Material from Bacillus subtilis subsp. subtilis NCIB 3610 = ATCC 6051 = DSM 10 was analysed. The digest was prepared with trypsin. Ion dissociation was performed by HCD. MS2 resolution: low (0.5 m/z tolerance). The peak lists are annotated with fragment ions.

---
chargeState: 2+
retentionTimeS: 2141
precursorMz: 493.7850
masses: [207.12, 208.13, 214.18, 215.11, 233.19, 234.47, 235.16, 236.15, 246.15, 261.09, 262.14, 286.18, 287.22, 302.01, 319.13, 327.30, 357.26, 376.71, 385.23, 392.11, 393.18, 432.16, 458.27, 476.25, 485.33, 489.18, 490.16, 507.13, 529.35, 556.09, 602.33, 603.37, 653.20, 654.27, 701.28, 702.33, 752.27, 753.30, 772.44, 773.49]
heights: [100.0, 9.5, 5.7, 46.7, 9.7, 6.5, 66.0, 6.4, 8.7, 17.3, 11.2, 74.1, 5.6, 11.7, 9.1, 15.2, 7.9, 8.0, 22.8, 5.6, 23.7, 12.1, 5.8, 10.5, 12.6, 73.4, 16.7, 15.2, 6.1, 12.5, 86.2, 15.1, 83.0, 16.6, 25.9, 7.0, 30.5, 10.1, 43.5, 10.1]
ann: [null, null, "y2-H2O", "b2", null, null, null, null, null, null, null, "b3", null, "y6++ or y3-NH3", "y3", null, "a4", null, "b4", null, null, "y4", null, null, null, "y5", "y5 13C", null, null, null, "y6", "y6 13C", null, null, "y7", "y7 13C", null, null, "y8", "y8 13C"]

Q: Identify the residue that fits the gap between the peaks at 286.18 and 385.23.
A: Here the gap is 99.05, a match for valine (V) with its residue mass of 99.07.

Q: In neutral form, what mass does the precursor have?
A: Mass (neutral) 985.555 Da, computed as (m/z − 1.00728) × 2.

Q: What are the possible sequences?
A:
1. DVAVIGISGR (very strong)

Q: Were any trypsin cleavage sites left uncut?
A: None present.

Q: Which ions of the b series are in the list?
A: b2, b3 and b4.

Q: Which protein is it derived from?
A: Polyketide synthase PksM (pksM, P40872), residues 2321 to 2330.